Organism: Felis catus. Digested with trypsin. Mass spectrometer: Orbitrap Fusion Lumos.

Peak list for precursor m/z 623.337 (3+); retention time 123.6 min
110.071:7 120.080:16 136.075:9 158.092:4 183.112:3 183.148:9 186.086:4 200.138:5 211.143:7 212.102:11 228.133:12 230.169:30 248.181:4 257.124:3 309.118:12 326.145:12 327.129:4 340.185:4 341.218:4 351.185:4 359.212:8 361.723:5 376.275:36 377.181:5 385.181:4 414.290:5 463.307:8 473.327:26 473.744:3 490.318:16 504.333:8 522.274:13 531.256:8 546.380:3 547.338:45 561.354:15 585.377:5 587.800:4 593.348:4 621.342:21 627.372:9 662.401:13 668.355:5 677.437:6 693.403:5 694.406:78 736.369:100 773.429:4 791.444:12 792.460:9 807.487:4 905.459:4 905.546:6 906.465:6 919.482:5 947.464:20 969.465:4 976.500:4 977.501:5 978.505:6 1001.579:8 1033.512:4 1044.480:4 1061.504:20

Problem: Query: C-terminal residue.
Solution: Lysine, written K.

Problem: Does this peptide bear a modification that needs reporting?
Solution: Yes. Modification list: a TMT 6/10/11-plex tag on the N-terminus and a TMT 6/10/11-plex tag on K12.

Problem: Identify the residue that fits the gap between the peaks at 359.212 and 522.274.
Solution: The gap is 163.062, which matches tyrosine (Y), residue mass 163.063.

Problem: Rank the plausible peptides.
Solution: [TMT6plex]-EYVDPNNIFGNK[TMT6plex]
Certainty: confident
Could also be: -

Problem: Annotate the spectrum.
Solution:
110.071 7 ?
120.080 16 immonium F
136.075 9 immonium Y
158.092 4 ?
183.112 3 ?
183.148 9 ?
186.086 4 ?
200.138 5 internal-NI-CO
211.143 7 ?
212.102 11 internal-PN
228.133 12 internal-NI
230.169 30 intact tag
248.181 4 ?
257.124 3 ?
309.118 12 ?
326.145 12 internal-PNN
327.129 4 internal-DPN
340.185 4 ?
341.218 4 ?
351.185 4 ?
359.212 8 b1+
361.723 5 ?
376.275 36 y1+
377.181 5 ?
385.181 4 ?
414.290 5 ?
463.307 8 ?
473.327 26 ?
473.744 3 ?
490.318 16 y2+
504.333 8 ?
522.274 13 b2+
531.256 8 ?
546.380 3 ?
547.338 45 y3+
561.354 15 ?
585.377 5 ?
587.800 4 ?
593.348 4 a3+
621.342 21 b3+
627.372 9 ?
662.401 13 ?
668.355 5 ?
677.437 6 ?
693.403 5 ?
694.406 78 y4+
736.369 100 b4+
773.429 4 ?
791.444 12 ?
792.460 9 ?
807.487 4 y5+
905.459 4 ?
905.546 6 ?
906.465 6 ?
919.482 5 ?
947.464 20 b6+
969.465 4 ?
976.500 4 ?
977.501 5 ?
978.505 6 ?
1001.579 8 ?
1033.512 4 a7+
1044.480 4 b7-NH3+
1061.504 20 b7+

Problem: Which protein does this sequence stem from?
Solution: Alkylglycerone-phosphate synthase (AGPS, A0ABI7ZJ06), residues 713 to 724.